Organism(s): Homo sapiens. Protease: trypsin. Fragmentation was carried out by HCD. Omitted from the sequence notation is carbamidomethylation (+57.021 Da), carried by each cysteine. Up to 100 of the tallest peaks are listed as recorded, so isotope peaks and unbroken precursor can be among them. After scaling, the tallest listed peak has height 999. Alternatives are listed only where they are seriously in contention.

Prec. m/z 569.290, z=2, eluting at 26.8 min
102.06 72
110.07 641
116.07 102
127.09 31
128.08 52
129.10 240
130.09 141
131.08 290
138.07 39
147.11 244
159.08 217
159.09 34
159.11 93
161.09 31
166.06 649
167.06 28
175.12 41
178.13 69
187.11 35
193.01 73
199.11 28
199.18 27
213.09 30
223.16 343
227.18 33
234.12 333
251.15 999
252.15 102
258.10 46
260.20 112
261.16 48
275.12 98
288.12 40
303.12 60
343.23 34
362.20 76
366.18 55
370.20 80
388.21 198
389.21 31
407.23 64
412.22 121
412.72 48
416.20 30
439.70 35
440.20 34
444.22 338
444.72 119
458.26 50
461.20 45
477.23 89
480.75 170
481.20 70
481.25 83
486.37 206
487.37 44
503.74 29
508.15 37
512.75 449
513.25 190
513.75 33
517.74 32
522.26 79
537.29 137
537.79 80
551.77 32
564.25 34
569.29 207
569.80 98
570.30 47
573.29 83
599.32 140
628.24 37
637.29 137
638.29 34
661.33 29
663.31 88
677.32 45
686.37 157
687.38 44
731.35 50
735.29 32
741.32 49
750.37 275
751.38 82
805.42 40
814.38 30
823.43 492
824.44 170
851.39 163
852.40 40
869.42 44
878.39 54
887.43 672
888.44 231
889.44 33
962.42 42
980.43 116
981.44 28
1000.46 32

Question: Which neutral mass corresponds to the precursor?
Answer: Neutral mass = 2 × (m/z − 1.00728) = 1136.565 Da.

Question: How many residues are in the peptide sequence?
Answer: The peptide is 9 residues long.

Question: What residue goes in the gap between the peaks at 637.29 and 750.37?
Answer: The two peaks differ by 113.08; this matches leucine or isoleucine (L/I), residue mass 113.08.

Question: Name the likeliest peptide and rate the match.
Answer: IHHLDDM(ox)LK
Confidence in the match: 99%

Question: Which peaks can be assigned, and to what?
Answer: b2 (251.15) | y7 (887.43) | immonium H (110.07) | y7-CH4SO (823.43) | y8++ (512.75) | a2 (223.16) | y7++ (444.22) | y6 (750.37) | y1 (147.11) | y1-H2O (129.10) | y7 isotope (888.44) | b3 (388.21) | y8++ isotope (513.25) | y8-CH4SO++ (480.75) | y7-CH4SO isotope (824.44) | y6-CH4SO (686.37) | y1-NH3 (130.09) | y5 (637.29) | p-CH4SO++ (537.29) | y7-CH4SO++ (412.22) | y7++ isotope (444.72) | y2 (260.20) | b2 isotope (252.15) | internal-HH (275.12) | y8-CH4SO++ isotope (481.25) | y5-CH4SO (573.29) | y6 isotope (751.38) | b3-H2O (370.20) | p-CH4SO++ isotope (537.79) | y4 (522.26) | internal-HLDD (481.20) | y3 (407.23) | b6++ (366.18) | b7 (878.39) | b6 (731.35) | y4-CH4SO (458.26) | y7-CH4SO++ isotope (412.72) | y6-CH4SO isotope (687.38) | y7-H2O (869.42) | b7++ (439.70) | y3-CH4SO (343.23) | y5 isotope (638.29) | b7++ isotope (440.20) | y7 2nd isotope (889.44) | y8++ 2nd isotope (513.75) | b3 isotope (389.21) | b7-CH4SO (814.38) | y8-H2O++ (503.74)

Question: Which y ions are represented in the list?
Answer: y1, y2, y3, y4, y5, y6, y7 and y8.

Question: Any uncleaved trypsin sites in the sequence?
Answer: Count: 0.